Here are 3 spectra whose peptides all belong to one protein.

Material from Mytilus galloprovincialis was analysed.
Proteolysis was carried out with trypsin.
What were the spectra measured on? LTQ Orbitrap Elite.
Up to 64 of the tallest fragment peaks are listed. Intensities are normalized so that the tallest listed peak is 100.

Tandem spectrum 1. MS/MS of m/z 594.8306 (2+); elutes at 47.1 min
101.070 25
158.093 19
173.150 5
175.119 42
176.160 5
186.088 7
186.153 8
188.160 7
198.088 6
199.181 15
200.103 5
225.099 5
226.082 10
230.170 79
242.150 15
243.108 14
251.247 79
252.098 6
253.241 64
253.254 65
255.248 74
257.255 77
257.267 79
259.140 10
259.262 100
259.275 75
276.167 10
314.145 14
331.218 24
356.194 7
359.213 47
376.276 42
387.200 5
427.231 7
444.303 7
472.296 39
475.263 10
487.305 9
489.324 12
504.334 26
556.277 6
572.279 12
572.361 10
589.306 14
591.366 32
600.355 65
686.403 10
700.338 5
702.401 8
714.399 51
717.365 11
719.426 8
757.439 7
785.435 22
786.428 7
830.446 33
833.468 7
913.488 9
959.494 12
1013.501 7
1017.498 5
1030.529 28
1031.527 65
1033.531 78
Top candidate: [TMT6plex]-ELQNAQTR
Chance of being right: 99%
Ion assignments:
whole tag	230.170
b3	600.355
b4	714.399
b1	359.213
y1	175.119
b2	472.296
y7	830.446
imm. Q	101.070
a1	331.218
b5	785.435
y1-NH3	158.093
internal QNA	314.145
y5	589.306
y5-NH3	572.279
y6	717.365
a4	686.403
y2	276.167
y2-NH3	259.140
y4	475.263
a3	572.361
b6	913.488
a5	757.439
internal LQN	356.194
a2	444.303
internal LQNA	427.231
y6-NH3	700.338
y3-NH3	387.200

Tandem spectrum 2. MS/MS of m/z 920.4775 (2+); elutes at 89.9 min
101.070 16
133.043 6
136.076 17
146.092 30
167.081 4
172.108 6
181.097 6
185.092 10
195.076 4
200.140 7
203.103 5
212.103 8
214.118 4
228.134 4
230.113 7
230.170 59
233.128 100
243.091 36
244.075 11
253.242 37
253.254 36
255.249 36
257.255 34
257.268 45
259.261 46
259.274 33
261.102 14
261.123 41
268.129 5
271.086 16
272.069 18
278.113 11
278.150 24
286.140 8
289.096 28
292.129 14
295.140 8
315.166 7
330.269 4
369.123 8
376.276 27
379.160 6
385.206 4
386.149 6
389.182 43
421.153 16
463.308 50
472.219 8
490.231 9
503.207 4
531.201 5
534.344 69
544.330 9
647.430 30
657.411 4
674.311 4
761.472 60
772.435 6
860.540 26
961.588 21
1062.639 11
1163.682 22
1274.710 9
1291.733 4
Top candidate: QC[Carbamidomethyl]PYQTTTVNIASK[TMT6plex]
Chance of being right: 99%
Ion assignments:
y3	534.344
y5	761.472
whole tag	230.170
y2	463.308
internal PYQ	389.182
y4	647.430
b2	289.096
y1	376.276
y6	860.540
y9	1163.682
y7	961.588
b2-NH3	272.069
imm. Y	136.076
b2-H2O	271.086
internal C[Carbamidomethyl]PY	421.153
a1	101.070
a2	261.102
y8	1062.639
internal PYQT	490.231
y10-NH3	1274.710
b3-NH3	369.123
internal TVN	315.166
imm. C(cam)	133.043
b3	386.149
b4-H2O	531.201
y10	1291.733

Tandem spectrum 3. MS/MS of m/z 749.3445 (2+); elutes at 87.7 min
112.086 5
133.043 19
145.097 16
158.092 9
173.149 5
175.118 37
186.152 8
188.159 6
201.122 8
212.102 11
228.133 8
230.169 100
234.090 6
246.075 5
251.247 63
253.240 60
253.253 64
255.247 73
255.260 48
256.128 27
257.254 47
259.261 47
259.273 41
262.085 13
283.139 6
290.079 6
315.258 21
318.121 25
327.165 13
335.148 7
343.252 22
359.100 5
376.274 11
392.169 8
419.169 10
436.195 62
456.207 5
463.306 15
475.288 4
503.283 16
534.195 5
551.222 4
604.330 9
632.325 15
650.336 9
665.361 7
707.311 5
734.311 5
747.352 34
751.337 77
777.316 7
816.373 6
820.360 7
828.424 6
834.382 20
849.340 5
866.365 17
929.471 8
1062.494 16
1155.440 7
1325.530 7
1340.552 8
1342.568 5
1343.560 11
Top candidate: [TMT6plex]-LC[Carbamidomethyl]EN[Deamidated]SLDTC[Carbamidomethyl]R
Chance of being right: 99%
Ion assignments:
whole tag	230.169
y6	751.337
y3	436.195
y1	175.118
b4	747.352
y2-NH3	318.121
b1	343.252
a1	315.258
b5	834.382
imm. C(cam)	133.043
y7	866.365
b7	1062.494
b2	503.283
b3	632.325
y3-NH3	419.169
y1-NH3	158.092
a3	604.330
y2	335.148
y9	1155.440
b5-H2O	816.373
y7-NH3	849.340
imm. R-NH3	112.086
y6-NH3	734.311
y4-NH3	534.195
y4	551.222
a2	475.288

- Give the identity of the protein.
  Uncharacterized protein (MGAL_10B058600, A0A8B6F3H4).